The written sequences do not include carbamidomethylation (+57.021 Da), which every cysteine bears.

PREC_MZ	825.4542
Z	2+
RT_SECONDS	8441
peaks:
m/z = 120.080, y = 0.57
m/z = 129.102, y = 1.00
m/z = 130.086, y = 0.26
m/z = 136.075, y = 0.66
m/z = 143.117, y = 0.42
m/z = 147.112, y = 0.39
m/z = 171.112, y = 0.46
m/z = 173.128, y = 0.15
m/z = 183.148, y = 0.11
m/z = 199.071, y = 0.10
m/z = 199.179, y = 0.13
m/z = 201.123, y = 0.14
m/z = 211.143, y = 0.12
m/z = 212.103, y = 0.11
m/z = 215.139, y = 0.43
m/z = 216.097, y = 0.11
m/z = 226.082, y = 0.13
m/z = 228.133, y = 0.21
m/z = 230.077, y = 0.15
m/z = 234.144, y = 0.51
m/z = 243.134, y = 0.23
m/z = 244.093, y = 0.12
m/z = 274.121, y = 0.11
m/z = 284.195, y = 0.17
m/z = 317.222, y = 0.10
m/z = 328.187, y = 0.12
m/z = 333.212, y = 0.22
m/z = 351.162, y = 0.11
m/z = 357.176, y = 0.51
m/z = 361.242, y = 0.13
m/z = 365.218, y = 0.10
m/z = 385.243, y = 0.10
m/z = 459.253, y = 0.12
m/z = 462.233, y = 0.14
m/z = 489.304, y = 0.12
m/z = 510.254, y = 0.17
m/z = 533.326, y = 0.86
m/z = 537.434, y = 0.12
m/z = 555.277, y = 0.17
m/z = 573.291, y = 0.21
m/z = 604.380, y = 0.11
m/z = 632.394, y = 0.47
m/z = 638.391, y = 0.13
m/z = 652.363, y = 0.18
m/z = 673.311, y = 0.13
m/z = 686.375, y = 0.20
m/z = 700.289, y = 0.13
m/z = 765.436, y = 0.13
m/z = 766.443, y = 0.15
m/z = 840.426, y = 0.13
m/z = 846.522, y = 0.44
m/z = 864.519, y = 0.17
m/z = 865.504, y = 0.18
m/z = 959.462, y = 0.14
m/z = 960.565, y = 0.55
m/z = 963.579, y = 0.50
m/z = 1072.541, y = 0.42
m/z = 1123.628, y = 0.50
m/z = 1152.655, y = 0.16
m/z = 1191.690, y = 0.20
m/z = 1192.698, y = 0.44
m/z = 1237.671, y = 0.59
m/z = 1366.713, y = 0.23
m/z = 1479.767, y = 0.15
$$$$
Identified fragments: 147.112 [y1 +K], 234.144 [y2 +S], 333.212 [y3 +V], 533.326 [y5 +SL], 632.394 [y6 +V], 846.522 [y8 +TI], 960.565 [y9 +N], 1123.628 [y10 +Y], 1237.671 [y11 +N], 1366.713 [y12 +E], 171.112 [b2 +GL], 284.195 [b3 +L], 129.102 [y1-18], 130.086 [y1-17], 510.254 [b5-17], 673.311 [b6-17], 143.117 [a2], 173.128 [SL-28 internal], 201.123 [SL internal], 215.139 [TI internal], 216.097 [NT internal], 226.082 [EN-18 internal], 243.134 [LE internal], 244.093 [EN internal], 357.176 [LEN internal], 136.075 [imm Y]
Peptide: GLLENYNTIVSLVSK
Estimated probability: 90%
Chemical formula: C74H124N18O24
Theoretical neutral mass: 1648.9036 Da
Precursor mass error: -5.9 ppm
Intensity explained: 60%
Protein's organism: Mytilus edulis
Neutral mass: 1648.894 Da
Stretches of unproven order: G1-L2, T8-I9, S11-L12

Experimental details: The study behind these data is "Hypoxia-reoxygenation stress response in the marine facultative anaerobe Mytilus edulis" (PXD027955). The sample was taken from Mytilus edulis. Conditions of this sample: material: digestive gland mitochondria; extract: phosphoprotein enrichment; treatment: normoxic control. Protease for the digest: trypsin. The instrument used was Q Exactive.